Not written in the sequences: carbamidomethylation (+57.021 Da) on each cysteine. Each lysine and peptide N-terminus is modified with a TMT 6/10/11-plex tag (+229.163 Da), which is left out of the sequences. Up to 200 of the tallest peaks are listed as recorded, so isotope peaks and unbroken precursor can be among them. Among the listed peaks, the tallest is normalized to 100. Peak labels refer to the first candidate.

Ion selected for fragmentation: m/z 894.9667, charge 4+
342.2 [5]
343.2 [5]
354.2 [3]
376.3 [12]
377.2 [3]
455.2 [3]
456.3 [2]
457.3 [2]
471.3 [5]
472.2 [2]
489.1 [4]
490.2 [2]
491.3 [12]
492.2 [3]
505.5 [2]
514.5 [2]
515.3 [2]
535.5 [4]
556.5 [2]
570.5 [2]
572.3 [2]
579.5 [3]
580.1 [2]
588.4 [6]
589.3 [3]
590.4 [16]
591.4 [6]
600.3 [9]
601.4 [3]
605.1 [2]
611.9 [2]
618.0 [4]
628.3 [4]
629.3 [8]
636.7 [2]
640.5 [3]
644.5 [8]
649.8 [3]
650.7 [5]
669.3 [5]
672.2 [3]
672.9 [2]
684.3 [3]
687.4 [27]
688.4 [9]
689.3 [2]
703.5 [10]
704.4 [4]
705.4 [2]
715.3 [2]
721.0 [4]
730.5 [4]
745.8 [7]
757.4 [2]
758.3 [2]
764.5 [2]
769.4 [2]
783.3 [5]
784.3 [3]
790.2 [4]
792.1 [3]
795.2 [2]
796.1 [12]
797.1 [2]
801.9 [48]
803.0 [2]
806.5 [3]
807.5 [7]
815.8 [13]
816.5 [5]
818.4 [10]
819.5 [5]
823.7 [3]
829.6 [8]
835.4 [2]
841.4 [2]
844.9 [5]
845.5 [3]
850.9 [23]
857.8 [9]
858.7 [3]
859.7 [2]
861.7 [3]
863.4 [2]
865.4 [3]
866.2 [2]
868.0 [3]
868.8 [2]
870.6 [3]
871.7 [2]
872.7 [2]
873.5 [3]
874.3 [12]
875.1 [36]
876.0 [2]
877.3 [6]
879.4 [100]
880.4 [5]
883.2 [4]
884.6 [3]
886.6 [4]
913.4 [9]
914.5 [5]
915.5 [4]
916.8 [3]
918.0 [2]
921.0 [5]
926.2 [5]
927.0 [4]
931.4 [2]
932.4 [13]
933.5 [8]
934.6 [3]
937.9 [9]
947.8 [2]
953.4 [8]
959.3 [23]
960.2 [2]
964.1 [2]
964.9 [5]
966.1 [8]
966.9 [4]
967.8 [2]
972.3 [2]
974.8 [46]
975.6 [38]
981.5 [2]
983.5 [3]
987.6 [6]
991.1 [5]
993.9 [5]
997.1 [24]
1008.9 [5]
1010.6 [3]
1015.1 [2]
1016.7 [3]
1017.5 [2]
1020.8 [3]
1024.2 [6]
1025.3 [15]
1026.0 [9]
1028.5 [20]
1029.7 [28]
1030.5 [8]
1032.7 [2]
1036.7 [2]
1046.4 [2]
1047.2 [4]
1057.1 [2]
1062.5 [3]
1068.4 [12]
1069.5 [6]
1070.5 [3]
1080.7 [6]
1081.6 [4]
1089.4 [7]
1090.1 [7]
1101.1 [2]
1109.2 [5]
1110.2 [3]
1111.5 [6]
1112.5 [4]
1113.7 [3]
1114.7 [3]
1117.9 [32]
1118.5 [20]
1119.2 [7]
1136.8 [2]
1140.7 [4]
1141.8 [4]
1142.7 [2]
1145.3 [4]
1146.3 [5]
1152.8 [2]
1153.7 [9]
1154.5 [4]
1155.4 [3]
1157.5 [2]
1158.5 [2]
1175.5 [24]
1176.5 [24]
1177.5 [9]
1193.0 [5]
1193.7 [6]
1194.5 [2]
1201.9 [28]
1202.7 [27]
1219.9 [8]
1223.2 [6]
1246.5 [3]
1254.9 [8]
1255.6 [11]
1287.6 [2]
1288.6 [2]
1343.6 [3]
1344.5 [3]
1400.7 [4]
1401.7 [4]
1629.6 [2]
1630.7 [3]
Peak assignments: 376.3 [y1], 377.2 [y1 iso1], 471.3 [b2], 472.2 [b2 iso1], 491.3 [y2], 492.2 [y2 iso1], 590.4 [y3], 591.4 [y3 iso1], 600.3 [b3], 601.4 [b3 iso1], 669.3 [b4-H2O], 687.4 [b4], 688.4 [b4 iso1], 703.5 [y4], 704.4 [y4 iso1], 801.9 [y20³⁺], 818.4 [y5], 819.5 [y5 iso1], 913.4 [b6], 932.4 [y6 or b15²⁺], 974.8 [y15²⁺], 1025.3 [y16²⁺], 1028.5 [b7], 1029.7 [b26³⁺], 1117.9 [y18²⁺], 1140.7 [y8], 1175.5 [b8], 1201.9 [y20²⁺], 1255.6 [b9-NH3], 1343.6 [b10]
Possible identities: {"LQESPEDM(ox)PAGQTPHTVILFAHNDLVDK": "very high"}
Modifications: oxidation on M8 | Elemental formula: C152[13C]8H252N38[15N]2O50S | Calculated mass: 3575.8336 Da | Mass error: +1.1 ppm | Share of listed intensity explained: 31% | Protein match: DNA replication licensing factor MCM4 (MCM4, P33991) | Residues: 354-381 | Residues the ladder does not order: L1-Q2, P5-E6, P9-A10, G11-Q12, P14-F20, A21-N23

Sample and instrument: Sampled organism(s): Homo sapiens. Digest: trypsin. Instrument = Orbitrap Fusion Lumos; fragmentation = CID. Fragment masses are of low resolution, good to about 0.5 m/z.